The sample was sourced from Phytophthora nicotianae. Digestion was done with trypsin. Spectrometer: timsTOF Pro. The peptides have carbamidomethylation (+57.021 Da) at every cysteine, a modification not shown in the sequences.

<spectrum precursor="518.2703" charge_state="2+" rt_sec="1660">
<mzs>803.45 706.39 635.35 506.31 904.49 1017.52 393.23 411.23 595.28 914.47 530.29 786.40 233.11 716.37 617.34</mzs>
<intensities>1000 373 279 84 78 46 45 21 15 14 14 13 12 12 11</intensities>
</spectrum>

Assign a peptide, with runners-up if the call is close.
1) MTPAEIFAR: confident

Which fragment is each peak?
y3+ 393.23, y4+ 506.31, y5+ 635.35, y6+ 706.39, y7+ 803.45, y8+ 904.49, y5-H2O+ 617.34, internal-PAEI 411.23

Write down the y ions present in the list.
y3, y4, y5, y6, y7 and y8.